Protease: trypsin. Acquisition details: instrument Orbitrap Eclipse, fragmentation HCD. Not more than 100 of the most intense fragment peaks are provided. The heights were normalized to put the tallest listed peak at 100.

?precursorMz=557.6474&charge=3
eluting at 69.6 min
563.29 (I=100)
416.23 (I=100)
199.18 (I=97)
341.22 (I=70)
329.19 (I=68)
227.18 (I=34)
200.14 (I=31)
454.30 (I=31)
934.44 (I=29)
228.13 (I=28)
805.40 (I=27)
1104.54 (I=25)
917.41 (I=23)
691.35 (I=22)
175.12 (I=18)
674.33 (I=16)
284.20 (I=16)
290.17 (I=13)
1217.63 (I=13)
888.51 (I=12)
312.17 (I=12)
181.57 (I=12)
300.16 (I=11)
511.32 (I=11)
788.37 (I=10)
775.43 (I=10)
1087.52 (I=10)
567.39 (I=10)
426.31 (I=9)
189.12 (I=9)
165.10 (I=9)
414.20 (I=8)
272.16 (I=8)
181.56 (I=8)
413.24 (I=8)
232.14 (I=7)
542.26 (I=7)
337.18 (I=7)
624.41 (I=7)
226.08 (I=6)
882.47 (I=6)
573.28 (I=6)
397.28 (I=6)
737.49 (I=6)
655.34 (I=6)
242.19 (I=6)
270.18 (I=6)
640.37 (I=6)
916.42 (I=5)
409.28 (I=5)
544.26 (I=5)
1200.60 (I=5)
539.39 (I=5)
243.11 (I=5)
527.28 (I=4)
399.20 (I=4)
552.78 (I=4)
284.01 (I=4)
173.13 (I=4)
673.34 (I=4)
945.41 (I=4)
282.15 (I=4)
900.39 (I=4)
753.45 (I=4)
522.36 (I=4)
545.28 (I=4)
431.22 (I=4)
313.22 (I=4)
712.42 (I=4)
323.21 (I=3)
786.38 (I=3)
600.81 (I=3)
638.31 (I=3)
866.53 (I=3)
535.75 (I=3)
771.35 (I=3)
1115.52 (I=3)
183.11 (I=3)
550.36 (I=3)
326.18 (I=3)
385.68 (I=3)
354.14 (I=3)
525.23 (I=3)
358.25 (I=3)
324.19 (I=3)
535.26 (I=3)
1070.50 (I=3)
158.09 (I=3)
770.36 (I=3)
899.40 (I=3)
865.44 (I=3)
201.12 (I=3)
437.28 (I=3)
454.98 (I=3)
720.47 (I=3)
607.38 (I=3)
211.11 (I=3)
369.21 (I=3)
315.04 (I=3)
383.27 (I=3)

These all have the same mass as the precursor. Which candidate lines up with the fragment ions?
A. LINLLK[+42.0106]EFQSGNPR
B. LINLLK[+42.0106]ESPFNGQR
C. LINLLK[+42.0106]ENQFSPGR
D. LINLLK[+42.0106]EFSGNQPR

C, LINLLK[+42.0106]ENQFSPGR.

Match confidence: confident
Fragment assignments: 563.29 -> y5; 416.23 -> y4; 199.18 -> a2; 341.22 -> b3; 329.19 -> y3; 227.18 -> b2; 200.14 -> internal-IN-CO; 454.30 -> b4; 934.44 -> y8; 228.13 -> internal-IN; 805.40 -> y7; 1104.54 -> y9; 917.41 -> y8-NH3; 691.35 -> y6; 175.12 -> y1; 674.33 -> y6-NH3; 284.20 -> internal-LK[+42.0106]; 1217.63 -> y10; 312.17 -> y3-NH3; 300.16 -> internal-K[+42.0106]E; 511.32 -> internal-NLLK[+42.0106]; 788.37 -> y7-NH3; 1087.52 -> y9-NH3; 567.39 -> b5; 426.31 -> a4; 165.10 -> y3^2; 414.20 -> internal-K[+42.0106]EN; 272.16 -> internal-K[+42.0106]E-CO; 413.24 -> internal-LK[+42.0106]E; 232.14 -> y2; 542.26 -> internal-K[+42.0106]ENQ; 337.18 -> y6-H2O^2; 397.28 -> internal-LLK[+42.0106]; 737.49 -> b6; 916.42 -> y8-H2O; 544.26 -> y9-NH3^2; 1200.60 -> y10-NH3; 539.39 -> a5; 243.11 -> internal-NQ; 527.28 -> internal-LK[+42.0106]EN; 399.20 -> y4-NH3; 552.78 -> y9^2; 673.34 -> y6-H2O; 282.15 -> internal-K[+42.0106]E-H2O; 545.28 -> y5-H2O; 313.22 -> a3; 323.21 -> b3-H2O; 600.81 -> y10-NH3^2; 866.53 -> b7; 550.36 -> b5-NH3; 324.19 -> b3-NH3; 158.09 -> y1-NH3; 437.28 -> b4-NH3; 720.47 -> b6-NH3